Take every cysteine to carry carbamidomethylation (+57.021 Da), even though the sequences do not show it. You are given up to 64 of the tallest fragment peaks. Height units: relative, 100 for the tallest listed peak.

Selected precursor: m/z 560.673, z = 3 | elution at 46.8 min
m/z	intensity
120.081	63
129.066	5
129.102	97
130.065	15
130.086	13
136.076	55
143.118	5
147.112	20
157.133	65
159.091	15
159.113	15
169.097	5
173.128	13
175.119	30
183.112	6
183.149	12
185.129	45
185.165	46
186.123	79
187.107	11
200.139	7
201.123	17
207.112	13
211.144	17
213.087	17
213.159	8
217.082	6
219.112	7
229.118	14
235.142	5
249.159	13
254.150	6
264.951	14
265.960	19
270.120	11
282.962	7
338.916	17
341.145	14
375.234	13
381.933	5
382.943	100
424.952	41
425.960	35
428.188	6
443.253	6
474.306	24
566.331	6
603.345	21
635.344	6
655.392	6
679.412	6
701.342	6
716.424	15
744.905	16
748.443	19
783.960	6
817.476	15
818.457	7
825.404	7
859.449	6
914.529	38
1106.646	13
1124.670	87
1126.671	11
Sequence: LASVGKPLPTLEVSIR
Certainty: 99%
Formula: C76H134N20O22; Matched intensity: 30%; Backbone bonds with an ion: 11 of 15; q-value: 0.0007; Organism: Frankia alni; Neutral mass: 1678.997 Da; Residues whose order the peaks leave open: S3-V4, G5-K6, P7-L8, S14-I15
Marked peaks:
y1	175.119
y3	375.234
y4	474.306
y5	603.345
y6	716.424
y7	817.476
y8	914.529
y10	1124.670
y12++	655.392
y14++	748.443
y15++	783.960
b2	185.129
y10-H2O	1106.646
b3-H2O	254.150
a2	157.133

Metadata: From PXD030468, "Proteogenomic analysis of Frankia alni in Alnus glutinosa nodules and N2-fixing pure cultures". The sample was prepared from Frankia alni. Recorded for this sample: strain: ACN14a. Enzyme: trypsin. MS/MS acquired on Q Exactive HF.